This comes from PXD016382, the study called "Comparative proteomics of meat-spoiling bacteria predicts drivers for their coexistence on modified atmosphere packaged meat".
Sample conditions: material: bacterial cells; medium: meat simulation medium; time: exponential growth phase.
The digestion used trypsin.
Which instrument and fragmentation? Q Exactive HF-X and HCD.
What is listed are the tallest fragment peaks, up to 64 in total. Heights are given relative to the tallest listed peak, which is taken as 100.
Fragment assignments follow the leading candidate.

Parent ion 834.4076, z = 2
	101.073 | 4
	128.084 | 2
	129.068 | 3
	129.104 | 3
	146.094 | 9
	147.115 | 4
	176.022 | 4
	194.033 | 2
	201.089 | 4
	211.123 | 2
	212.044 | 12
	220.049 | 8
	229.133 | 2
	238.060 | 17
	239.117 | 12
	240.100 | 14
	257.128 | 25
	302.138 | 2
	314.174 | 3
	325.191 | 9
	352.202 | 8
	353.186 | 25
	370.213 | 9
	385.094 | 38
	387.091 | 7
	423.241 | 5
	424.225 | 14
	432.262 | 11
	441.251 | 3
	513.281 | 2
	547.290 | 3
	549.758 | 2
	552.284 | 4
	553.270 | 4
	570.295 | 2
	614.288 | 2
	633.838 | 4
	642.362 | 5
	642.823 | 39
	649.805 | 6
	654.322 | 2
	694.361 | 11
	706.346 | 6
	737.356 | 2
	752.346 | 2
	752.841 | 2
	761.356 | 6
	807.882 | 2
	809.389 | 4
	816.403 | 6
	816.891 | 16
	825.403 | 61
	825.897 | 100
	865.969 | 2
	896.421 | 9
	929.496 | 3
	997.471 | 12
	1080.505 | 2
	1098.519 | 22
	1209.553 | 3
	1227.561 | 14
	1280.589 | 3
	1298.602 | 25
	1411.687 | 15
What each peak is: a1 101.07; y1-H2O 129.10; y1 147.12; int AE 201.09; a2 229.13; b2-H2O 239.12; b2-NH3 240.10; b2 257.13; int AET 302.14; int IAE 314.17; b3-H2O 352.20; b3-NH3 353.19; b3 370.21; b4-H2O 423.24; b4-NH3 424.23; y3 432.26; b4 441.25; y4 547.29; y9 2+ 549.76; b5-H2O 552.28; b5-NH3 553.27; b5 570.30; y10 2+ 614.29; y11 2+ 649.81; b6-NH3 654.32; y5 694.36; y12 2+ 706.35; b13-H2O 2+ 752.35; b13-NH3 2+ 752.84; b13 2+ 761.36; y6 809.39; precursor-H2O 2+ 825.40; precursor-NH3 2+ 825.90; y7 896.42; y8 997.47; y9-H2O 1080.51; y9 1098.52; y10-H2O 1209.55; y10 1227.56; y11-H2O 1280.59; y11 1298.60; y12 1411.69
Suggested sequence: QQIAETTSDFDREK
Reliability: almost certain
Error: +12.5 ppm | Bond coverage: 11 of 13 | Residues the ladder does not order: R12-E13